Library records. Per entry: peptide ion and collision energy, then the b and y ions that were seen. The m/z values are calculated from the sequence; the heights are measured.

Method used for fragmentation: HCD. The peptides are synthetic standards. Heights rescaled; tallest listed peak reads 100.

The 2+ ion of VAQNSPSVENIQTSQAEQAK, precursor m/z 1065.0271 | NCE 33
[147.113, 20] <y1>, [171.113, 18] <b2>
[218.150, 25] <y2>, [299.171, 43] <b3>
[346.208, 26] <y3>, [475.251, 21] <y4>
[500.246, 30] <b5>, [546.288, 26] <y5>
[761.379, 29] <y7>, [862.427, 89] <y8>
[990.485, 57] <y9>, [1103.569, 28] <y10>
[1217.612, 54] <y11>, [1346.655, 48] <y12>
[1629.808, 100] <y15>

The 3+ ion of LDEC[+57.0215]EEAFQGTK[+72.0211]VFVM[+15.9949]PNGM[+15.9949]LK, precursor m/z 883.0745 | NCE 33
[147.113, 20] <y1>, [229.118, 36] <b2>
[260.197, 6] <y2>, [358.161, 12] <b3>
[411.696, 8] <y7++>, [464.254, 14] <y4>
[675.349, 100] <y6>, [822.385, 32] <y7>
[921.453, 32] <y8>, [1068.522, 46] <y9>
[1167.590, 17] <y10>, [1179.462, 11] <b10>

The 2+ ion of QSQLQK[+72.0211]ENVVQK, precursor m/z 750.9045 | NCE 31
[147.113, 100] <y1>, [216.098, 48] <b2>
[275.171, 55] <y2>, [344.156, 49] <b3>
[374.240, 72] <y3>, [393.211, 3] <b6++>
[457.241, 32] <b4>, [473.308, 17] <y4>
[522.788, 11] <y8++>, [564.288, 5] <b9++>
[579.330, 3] <y9++>, [585.299, 20] <b5>
[587.351, 46] <y5>, [686.875, 3] <y11++>
[716.394, 78] <y6>, [785.415, 7] <b6>
[914.458, 4] <b7>, [916.510, 93] <y7>
[1028.501, 3] <b8>, [1044.568, 56] <y8>
[1127.569, 5] <b9>, [1157.652, 31] <y9>
[1226.638, 1] <b10>, [1285.711, 9] <y10>
[1354.696, 1] <b11>, [1372.743, 14] <y11>

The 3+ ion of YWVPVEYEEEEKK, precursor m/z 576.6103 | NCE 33
[147.113, 36] <y1>, [275.208, 23] <y2>
[350.150, 74] <b2>, [404.250, 11] <y3>
[449.218, 5] <b3>, [533.293, 9] <y4>
[546.271, 3] <b4>, [591.780, 10] <y9++>
[640.306, 100] <y10++>, [662.336, 21] <y5>
[689.840, 21] <y11++>, [774.382, 5] <b6>
[791.359, 24] <b12++>, [791.378, 24] <y6>
[954.441, 38] <y7>, [1083.484, 66] <y8>
[1182.552, 36] <y9>, [1279.605, 31] <y10>